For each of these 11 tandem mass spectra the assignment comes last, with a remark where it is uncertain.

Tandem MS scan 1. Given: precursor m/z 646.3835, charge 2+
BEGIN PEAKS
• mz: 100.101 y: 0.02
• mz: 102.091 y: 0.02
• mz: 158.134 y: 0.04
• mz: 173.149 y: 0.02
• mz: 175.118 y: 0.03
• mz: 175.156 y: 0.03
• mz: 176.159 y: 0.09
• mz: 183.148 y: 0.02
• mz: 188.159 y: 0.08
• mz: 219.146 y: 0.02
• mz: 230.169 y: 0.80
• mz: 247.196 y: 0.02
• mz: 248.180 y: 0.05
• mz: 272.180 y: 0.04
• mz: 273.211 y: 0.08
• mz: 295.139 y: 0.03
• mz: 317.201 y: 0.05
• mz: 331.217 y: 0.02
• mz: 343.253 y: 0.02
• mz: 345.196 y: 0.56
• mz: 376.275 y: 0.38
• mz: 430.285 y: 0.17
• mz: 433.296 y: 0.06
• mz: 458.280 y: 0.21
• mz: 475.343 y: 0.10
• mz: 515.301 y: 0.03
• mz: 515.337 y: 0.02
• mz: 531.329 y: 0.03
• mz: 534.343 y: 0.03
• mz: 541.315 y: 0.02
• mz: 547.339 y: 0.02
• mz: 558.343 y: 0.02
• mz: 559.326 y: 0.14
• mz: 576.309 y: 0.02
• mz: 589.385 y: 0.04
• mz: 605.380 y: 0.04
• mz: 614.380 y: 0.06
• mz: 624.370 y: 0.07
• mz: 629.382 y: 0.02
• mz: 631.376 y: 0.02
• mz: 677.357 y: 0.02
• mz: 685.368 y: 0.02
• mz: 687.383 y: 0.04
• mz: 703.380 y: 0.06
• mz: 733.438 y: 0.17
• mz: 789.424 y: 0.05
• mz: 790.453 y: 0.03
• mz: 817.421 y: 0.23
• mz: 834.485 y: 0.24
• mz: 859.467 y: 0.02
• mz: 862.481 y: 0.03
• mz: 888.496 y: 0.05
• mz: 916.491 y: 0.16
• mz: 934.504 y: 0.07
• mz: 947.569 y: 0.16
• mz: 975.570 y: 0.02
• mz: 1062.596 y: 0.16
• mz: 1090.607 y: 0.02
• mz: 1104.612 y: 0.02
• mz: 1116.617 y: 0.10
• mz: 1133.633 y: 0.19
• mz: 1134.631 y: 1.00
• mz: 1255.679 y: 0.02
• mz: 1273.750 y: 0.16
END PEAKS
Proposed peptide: [TMT6plex]-DITSGNVK[TMT6plex]
Chance of being right: 90%
Modified residues: a TMT 6/10/11-plex tag on the N-terminus and a TMT 6/10/11-plex tag on K8 | Bonds covered: 6 of 7 | Order not shown by the fragments: S4-G5
Explained peaks: 230.169 intact tag, 317.201 a1, 345.196 b1, 376.275 y1, 430.285 a2, 458.280 b2, 475.343 y2, 531.329 a3, 541.315 b3-H2O, 559.326 b3, 589.385 y3, 629.382 y4-NH3, 685.368 b5-H2O, 703.380 b5, 733.438 y5, 789.424 a6, 817.421 b6, 834.485 y6, 888.496 a7, 916.491 b7, 947.569 y7

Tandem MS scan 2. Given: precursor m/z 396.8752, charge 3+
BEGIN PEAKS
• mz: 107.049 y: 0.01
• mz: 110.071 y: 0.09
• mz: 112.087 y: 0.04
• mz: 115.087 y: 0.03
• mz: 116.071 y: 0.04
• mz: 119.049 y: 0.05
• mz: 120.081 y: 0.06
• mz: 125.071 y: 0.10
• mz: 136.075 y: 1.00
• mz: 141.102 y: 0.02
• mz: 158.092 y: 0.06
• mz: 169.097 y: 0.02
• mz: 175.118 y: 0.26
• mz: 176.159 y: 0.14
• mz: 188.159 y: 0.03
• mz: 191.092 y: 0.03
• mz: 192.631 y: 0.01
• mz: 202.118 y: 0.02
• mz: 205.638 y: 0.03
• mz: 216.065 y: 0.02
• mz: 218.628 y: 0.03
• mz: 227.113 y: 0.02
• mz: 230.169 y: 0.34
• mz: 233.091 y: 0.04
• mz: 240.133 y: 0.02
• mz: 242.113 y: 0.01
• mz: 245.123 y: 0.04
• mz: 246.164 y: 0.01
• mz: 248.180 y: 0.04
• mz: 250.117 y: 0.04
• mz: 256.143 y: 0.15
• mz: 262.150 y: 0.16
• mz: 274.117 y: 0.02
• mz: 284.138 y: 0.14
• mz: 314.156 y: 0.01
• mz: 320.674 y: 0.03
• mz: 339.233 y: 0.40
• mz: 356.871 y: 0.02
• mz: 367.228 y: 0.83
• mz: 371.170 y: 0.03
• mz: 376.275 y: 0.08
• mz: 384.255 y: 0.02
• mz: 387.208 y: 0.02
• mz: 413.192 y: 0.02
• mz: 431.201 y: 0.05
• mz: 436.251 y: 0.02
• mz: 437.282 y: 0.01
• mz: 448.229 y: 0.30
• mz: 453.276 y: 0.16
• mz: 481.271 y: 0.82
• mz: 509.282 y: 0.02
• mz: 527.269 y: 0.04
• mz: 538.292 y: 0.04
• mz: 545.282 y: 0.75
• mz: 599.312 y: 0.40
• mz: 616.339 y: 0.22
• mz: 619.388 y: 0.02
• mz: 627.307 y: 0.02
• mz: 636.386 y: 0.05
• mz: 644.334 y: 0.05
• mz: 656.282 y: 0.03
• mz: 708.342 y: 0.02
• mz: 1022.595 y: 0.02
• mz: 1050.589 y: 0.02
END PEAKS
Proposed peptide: [TMT6plex]-HNYPWSR
Chance of being right: 95%
Modified residues: a TMT 6/10/11-plex tag on the N-terminus | Bonds covered: 6 of 6 | Order not shown by the fragments: none
Explained peaks: 110.071 immonium H, 112.087 immonium R-NH3, 136.075 immonium Y, 158.092 y1-NH3, 175.118 y1, 230.169 intact tag, 245.123 y2-NH3, 256.143 int. PW-CO, 262.150 y2, 274.117 int. WS, 284.138 int. PW, 314.156 b3-NH3++, 339.233 a1, 367.228 b1, 371.170 int. PWS, 431.201 y3-NH3, 448.229 y3, 453.276 a2, 481.271 b2, 527.269 y4-H2O, 545.282 y4, 616.339 a3, 627.307 b3-NH3, 644.334 b3, 708.342 y5

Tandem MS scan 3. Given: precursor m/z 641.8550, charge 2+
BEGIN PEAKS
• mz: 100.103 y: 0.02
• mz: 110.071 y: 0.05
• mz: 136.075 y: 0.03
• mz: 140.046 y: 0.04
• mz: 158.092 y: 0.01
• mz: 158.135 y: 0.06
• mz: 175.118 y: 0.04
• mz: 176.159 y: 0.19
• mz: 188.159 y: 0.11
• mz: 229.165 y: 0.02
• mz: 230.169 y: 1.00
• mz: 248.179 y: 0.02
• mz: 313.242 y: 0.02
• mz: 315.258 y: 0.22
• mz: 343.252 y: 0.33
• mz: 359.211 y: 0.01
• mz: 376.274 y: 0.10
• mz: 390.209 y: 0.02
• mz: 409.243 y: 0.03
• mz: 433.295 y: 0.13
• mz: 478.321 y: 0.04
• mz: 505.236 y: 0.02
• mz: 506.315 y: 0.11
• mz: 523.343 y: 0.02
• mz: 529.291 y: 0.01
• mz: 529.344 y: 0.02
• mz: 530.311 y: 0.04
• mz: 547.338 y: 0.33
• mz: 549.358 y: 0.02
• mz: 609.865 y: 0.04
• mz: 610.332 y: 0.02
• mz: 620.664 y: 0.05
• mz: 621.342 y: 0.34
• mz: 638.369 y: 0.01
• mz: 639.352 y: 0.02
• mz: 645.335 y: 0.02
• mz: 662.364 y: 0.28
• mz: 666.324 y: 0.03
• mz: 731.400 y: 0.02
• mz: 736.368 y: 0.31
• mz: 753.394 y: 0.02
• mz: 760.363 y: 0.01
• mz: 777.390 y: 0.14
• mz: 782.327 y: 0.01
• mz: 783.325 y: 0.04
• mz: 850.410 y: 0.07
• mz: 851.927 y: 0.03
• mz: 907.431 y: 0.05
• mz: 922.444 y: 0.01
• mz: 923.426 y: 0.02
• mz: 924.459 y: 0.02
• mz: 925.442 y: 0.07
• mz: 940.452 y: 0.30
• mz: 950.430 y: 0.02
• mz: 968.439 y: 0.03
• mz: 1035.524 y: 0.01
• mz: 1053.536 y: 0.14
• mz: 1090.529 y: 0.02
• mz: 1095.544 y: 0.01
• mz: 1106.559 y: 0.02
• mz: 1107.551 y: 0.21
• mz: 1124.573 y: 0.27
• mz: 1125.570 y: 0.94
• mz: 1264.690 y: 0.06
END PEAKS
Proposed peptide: unassigned

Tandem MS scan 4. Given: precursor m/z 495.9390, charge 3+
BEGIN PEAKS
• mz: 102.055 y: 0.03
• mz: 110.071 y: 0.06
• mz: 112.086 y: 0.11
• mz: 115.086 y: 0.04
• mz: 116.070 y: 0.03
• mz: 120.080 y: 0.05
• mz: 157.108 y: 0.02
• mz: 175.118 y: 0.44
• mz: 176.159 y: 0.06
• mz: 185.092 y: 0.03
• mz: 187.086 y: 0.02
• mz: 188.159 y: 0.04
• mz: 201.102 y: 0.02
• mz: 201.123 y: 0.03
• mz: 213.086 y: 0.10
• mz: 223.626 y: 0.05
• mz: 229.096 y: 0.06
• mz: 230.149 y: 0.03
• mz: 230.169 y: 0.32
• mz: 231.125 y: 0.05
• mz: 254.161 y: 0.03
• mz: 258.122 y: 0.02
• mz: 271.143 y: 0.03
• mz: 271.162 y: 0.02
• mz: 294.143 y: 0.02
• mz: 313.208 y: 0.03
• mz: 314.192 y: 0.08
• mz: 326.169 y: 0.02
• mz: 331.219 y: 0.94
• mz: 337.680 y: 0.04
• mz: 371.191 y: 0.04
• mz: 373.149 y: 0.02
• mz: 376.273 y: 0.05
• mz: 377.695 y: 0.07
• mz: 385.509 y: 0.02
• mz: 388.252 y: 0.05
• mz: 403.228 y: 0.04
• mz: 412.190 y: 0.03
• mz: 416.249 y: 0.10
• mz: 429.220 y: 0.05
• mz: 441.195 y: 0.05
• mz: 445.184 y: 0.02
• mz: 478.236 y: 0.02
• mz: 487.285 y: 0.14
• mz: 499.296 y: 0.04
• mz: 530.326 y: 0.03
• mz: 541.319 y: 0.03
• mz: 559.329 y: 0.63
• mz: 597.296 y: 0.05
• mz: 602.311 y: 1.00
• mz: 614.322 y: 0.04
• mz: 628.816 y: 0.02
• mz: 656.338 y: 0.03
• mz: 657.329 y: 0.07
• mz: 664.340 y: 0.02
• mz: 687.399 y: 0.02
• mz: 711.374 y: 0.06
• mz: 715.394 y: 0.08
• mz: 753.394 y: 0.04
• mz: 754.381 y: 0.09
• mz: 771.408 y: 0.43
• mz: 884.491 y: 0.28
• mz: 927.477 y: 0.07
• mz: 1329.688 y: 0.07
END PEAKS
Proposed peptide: [TMT6plex]-WADIPDIDRR
Chance of being right: 99%
Modified residues: a TMT 6/10/11-plex tag on the N-terminus | Bonds covered: 9 of 9 | Order not shown by the fragments: none
Explained peaks: 112.086 immonium R-NH3, 157.108 y1-H2O, 175.118 y1, 185.092 int. PD-CO, 213.086 int. PD, 223.626 y3++, 230.169 intact tag, 271.162 y4-H2O++, 313.208 y2-H2O, 314.192 y2-NH3, 326.169 int. DIP, 331.219 y2, 337.680 y5++, 377.695 y6-NH3++, 388.252 a1, 416.249 b1, 429.220 y3-NH3, 441.195 int. DIPD, 487.285 b2, 541.319 y4-H2O, 559.329 y4, 597.296 int. PDIDR, 602.311 b3, 657.329 y5-NH3, 687.399 a4, 715.394 b4, 753.394 y6-H2O, 754.381 y6-NH3, 771.408 y6, 884.491 y7, 927.477 b6

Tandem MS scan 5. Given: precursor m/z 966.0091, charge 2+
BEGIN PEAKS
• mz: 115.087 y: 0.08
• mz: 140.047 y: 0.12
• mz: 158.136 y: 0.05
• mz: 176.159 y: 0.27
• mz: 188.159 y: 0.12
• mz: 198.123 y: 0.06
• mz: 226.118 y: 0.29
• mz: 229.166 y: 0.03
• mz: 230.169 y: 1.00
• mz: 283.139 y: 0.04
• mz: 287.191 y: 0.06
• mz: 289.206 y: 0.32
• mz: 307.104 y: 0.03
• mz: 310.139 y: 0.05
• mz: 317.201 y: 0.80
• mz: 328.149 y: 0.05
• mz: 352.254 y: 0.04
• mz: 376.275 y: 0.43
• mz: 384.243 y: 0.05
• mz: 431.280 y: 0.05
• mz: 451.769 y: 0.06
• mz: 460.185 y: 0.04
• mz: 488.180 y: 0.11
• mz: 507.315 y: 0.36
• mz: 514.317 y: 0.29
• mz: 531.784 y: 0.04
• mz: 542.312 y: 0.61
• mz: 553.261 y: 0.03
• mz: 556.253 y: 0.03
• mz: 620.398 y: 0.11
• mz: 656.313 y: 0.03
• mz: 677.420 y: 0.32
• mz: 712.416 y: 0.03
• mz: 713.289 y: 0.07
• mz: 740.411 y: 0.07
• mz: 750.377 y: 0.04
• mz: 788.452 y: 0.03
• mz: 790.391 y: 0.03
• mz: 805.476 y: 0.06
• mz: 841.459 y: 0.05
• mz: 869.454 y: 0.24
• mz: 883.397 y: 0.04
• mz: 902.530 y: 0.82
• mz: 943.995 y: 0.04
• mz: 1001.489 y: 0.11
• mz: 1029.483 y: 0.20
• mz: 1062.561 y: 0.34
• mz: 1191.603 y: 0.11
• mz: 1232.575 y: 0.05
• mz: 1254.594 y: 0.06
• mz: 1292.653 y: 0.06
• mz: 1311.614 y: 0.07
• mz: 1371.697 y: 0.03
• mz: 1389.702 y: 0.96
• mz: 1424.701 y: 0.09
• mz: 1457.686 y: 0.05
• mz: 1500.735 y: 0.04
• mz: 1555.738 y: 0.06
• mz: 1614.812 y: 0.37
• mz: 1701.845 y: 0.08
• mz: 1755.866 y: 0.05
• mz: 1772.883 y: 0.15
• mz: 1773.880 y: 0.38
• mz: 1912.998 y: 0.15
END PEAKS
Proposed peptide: not identified

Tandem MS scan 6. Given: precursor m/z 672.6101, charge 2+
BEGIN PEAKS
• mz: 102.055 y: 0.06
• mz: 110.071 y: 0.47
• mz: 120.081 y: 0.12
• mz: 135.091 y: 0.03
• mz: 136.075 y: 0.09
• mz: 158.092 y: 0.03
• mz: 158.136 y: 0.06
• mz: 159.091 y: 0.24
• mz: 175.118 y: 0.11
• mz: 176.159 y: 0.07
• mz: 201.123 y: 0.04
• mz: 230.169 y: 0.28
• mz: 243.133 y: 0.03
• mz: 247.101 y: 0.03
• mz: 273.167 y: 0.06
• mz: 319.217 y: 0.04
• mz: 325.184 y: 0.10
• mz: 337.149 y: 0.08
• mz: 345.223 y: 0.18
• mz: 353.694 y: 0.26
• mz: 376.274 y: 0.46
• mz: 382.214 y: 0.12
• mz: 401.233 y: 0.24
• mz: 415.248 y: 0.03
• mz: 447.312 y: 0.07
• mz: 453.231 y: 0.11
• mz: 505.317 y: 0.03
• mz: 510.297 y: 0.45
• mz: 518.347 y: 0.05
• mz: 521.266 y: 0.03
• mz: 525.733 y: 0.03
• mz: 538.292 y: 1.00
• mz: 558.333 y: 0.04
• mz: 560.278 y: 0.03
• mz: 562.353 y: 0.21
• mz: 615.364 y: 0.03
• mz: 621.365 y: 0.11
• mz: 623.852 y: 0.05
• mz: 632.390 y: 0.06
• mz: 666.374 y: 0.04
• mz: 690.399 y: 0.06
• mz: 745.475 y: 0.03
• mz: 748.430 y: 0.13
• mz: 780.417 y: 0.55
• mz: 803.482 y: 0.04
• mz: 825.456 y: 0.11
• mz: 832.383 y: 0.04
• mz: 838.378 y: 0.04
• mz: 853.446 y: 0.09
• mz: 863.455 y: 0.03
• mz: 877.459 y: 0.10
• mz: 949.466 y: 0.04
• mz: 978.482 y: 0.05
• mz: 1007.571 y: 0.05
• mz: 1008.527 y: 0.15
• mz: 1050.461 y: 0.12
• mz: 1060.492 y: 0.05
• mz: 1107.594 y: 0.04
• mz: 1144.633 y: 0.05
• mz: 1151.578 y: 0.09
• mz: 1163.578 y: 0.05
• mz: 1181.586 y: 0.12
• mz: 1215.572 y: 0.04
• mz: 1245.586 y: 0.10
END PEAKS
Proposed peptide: none found

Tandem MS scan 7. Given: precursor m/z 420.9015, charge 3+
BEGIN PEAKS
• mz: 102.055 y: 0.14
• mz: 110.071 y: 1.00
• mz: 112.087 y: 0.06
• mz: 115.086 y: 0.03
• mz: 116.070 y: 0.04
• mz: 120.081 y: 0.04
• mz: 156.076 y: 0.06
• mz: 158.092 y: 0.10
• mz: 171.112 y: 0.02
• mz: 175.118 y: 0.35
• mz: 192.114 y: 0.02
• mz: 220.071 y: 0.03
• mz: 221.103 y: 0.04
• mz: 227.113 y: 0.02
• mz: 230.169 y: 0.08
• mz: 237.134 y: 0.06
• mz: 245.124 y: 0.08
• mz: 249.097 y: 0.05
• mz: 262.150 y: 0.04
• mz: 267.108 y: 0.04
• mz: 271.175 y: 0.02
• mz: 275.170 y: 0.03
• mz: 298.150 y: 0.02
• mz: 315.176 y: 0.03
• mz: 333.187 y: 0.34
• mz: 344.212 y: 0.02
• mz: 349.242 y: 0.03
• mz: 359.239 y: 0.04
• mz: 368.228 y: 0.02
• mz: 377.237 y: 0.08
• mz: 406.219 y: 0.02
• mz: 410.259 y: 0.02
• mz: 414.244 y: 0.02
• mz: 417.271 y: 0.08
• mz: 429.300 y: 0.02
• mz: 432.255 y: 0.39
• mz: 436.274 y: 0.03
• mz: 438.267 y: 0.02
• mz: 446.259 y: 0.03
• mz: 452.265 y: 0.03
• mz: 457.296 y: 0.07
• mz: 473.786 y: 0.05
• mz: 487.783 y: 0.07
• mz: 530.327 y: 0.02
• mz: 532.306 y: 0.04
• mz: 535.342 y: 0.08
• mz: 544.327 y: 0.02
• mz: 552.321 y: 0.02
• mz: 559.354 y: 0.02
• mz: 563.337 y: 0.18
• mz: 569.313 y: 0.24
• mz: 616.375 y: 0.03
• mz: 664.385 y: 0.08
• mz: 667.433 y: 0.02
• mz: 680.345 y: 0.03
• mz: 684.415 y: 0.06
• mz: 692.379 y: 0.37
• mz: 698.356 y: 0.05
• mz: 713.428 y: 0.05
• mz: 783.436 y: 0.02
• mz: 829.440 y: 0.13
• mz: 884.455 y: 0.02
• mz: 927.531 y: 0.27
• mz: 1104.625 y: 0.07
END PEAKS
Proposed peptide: [TMT6plex]-FSVEHVASR
Chance of being right: 99%
Modified residues: a TMT 6/10/11-plex tag on the N-terminus | Bonds covered: 7 of 8 | Order not shown by the fragments: S2-V3
Explained peaks: 102.055 immonium E, 110.071 immonium H, 112.087 immonium R-NH3, 120.081 immonium F, 158.092 y1-NH3, 171.112 int. VA, 175.118 y1, 230.169 intact tag, 237.134 int. HV, 245.124 y2-NH3, 249.097 int. EH-H2O, 262.150 y2, 267.108 int. EH, 315.176 y3-H2O, 333.187 y3, 349.242 a1, 377.237 b1, 406.219 b5-H2O++, 414.244 y4-H2O, 432.255 y4, 436.274 a2, 446.259 b2-H2O, 535.342 a3, 563.337 b3, 569.313 y5, 664.385 a4, 680.345 y6-H2O, 692.379 b4, 698.356 y6, 829.440 b5, 884.455 y8

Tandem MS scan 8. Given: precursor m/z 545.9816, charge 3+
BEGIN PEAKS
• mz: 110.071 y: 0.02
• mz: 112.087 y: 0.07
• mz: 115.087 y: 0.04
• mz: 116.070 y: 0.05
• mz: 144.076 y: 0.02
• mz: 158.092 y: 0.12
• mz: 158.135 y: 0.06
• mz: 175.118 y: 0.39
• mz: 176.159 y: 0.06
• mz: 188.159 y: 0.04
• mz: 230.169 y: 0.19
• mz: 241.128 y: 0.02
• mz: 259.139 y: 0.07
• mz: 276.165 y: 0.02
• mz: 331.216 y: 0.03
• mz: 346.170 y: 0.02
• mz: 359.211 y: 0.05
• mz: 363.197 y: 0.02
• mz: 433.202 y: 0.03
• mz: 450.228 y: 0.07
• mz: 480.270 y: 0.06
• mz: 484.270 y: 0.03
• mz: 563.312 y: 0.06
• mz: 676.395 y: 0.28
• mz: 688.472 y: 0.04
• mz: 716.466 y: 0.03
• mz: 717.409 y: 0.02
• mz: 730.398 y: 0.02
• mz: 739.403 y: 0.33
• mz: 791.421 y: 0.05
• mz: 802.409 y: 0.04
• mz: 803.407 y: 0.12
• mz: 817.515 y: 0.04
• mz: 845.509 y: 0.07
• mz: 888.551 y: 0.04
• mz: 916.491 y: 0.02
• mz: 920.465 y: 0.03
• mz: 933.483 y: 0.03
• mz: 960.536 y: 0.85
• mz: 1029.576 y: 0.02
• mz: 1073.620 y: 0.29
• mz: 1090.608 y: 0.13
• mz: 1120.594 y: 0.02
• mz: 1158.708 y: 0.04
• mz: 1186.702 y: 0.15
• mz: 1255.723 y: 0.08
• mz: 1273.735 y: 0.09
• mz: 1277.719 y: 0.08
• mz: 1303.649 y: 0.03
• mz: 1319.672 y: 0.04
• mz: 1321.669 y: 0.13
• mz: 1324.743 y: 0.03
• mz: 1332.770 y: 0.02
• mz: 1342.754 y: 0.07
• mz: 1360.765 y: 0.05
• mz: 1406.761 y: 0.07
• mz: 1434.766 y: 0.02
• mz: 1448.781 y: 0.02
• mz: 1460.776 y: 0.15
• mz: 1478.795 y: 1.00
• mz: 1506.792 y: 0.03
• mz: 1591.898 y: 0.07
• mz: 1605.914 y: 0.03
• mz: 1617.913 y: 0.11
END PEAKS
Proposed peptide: [TMT6plex]-K[TMT6plex]EIDELSSTR
Chance of being right: 85%
Runners-up: [TMT6plex]-EK[TMT6plex]IDELSSTR [5%]
The peaks leave doubt about the order of one residue pair.
Modified residues: a TMT 6/10/11-plex tag on the N-terminus and a TMT 6/10/11-plex tag on K1 | Bonds covered: 6 of 9 | Order not shown by the fragments: K1-E2, I3-E5
Explained peaks (first sequence): 112.087 immonium R-NH3, 158.092 y1-NH3, 175.118 y1, 230.169 intact tag, 259.139 y2-NH3, 276.165 y2, 346.170 y3-NH3, 363.197 y3, 433.202 y4-NH3, 450.228 y4, 563.312 y5, 688.472 a2, 716.466 b2, 920.465 y8, 1073.620 b5, 1158.708 a6, 1186.702 b6, 1255.723 b7-H2O, 1273.735 b7, 1332.770 a8, 1342.754 b8-H2O, 1360.765 b8

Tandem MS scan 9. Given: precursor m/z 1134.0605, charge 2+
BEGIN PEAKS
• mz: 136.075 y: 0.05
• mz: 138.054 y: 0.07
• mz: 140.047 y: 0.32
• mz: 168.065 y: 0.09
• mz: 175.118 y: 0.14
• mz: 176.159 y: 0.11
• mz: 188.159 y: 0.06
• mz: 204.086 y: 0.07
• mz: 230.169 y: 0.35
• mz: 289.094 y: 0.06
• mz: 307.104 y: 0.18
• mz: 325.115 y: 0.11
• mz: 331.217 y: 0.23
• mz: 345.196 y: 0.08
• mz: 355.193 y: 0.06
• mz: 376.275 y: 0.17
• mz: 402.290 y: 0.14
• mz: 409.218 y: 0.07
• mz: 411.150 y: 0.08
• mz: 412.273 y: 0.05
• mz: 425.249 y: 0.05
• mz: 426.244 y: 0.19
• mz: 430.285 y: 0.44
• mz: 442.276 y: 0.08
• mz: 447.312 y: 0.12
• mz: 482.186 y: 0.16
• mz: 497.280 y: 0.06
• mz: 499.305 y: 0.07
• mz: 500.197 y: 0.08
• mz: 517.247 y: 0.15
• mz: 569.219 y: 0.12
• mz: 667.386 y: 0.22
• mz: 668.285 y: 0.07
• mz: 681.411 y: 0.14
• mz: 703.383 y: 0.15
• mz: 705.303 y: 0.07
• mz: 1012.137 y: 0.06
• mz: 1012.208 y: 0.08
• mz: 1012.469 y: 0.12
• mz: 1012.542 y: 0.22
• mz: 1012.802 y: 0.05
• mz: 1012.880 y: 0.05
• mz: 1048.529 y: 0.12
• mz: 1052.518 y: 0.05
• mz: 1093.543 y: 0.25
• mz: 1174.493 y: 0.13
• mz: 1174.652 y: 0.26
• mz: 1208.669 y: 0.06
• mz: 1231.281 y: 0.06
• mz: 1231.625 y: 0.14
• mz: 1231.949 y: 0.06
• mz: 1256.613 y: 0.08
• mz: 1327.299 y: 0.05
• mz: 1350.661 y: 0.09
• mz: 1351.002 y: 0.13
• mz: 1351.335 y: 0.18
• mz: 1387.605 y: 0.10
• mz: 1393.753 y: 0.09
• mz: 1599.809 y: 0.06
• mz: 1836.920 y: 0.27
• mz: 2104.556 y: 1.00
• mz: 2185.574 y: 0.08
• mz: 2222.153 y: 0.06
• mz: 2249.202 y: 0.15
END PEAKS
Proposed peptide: unassigned

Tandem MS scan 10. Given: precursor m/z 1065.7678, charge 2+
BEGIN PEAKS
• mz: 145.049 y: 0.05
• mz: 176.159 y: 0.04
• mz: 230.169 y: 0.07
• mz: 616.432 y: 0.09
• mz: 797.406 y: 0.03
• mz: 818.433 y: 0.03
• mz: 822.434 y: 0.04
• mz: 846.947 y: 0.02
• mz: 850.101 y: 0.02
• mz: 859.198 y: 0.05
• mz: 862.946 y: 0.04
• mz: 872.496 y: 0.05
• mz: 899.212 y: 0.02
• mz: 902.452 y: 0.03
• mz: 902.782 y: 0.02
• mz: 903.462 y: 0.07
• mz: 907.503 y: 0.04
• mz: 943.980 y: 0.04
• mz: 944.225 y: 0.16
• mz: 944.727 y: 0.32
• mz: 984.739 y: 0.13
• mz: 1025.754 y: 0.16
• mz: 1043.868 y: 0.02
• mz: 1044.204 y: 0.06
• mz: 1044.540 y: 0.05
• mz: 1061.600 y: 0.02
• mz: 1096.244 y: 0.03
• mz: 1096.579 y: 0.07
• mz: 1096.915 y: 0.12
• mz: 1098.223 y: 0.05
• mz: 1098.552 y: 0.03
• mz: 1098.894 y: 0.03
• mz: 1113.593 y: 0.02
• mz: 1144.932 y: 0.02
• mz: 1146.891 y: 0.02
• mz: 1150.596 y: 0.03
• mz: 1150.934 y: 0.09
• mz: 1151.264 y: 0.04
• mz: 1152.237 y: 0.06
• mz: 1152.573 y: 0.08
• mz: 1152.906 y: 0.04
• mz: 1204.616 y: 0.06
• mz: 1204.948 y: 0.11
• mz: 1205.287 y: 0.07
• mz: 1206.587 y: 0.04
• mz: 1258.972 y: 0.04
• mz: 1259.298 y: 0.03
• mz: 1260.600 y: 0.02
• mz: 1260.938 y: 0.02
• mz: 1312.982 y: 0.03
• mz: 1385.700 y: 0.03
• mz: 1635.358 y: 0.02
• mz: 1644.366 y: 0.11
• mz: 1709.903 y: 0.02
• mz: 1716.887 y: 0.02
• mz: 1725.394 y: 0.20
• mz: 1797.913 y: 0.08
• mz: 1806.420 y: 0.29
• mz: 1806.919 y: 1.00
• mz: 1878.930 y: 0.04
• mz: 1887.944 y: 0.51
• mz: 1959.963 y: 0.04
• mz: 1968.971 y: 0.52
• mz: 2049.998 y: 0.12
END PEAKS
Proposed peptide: unassigned

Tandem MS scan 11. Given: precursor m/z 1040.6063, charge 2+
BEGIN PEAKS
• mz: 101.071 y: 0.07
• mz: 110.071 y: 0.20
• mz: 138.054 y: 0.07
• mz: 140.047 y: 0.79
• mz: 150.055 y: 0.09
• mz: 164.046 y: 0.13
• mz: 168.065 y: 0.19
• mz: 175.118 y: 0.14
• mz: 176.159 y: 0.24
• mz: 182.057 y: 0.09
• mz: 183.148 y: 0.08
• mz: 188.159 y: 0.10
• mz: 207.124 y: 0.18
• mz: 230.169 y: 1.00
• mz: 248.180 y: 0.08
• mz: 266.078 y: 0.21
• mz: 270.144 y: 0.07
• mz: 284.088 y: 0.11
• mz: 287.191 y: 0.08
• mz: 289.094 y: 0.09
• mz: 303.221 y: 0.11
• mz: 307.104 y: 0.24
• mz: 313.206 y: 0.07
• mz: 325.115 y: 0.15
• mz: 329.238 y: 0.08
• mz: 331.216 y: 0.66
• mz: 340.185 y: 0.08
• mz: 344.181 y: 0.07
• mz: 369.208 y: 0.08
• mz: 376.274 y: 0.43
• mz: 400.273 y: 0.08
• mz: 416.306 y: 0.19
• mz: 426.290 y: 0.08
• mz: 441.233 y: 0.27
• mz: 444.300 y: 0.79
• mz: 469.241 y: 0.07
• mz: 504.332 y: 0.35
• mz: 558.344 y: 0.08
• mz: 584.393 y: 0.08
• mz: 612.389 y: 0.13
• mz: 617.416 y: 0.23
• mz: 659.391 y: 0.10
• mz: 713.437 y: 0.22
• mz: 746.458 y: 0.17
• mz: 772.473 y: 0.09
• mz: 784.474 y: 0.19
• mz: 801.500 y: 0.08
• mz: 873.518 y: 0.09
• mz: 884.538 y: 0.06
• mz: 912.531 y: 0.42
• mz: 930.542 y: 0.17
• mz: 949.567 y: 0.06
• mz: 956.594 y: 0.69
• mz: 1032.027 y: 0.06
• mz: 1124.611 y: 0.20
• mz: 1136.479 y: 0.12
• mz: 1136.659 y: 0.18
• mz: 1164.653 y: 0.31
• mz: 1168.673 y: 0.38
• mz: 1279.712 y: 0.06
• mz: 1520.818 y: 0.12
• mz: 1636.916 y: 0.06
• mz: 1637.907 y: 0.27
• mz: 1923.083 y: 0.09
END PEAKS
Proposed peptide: [TMT6plex]-TLPATAQPDPIEIQK[TMT6plex]
Chance of being right: 99%
Modified residues: a TMT 6/10/11-plex tag on the N-terminus and a TMT 6/10/11-plex tag on K15 | Bonds covered: 11 of 14 | Order not shown by the fragments: P3-A4, P8-D9, P10-I11
Explained peaks: 101.071 immonium Q, 230.169 intact tag, 270.144 int. PAT, 303.221 a1, 331.216 b1, 340.185 int. PIE, 376.274 y1, 416.306 a2, 426.290 b2-H2O, 444.300 b2, 469.241 int. PATAQ, 504.332 y2, 584.393 a4, 612.389 b4, 617.416 y3, 713.437 b5, 746.458 y4, 784.474 b6, 884.538 a7, 912.531 b7, 956.594 y6, 1124.611 b9, 1168.673 y8, 1279.712 y9-NH3, 1636.916 y13

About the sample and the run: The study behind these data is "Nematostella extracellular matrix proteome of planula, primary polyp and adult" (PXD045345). Material from Nematostella vectensis was analysed. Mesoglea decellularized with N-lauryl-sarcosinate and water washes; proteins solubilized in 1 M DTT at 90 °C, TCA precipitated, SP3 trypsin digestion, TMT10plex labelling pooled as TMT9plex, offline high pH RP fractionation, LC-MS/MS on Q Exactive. Protein cleavage by trypsin. Data acquired on Q Exactive.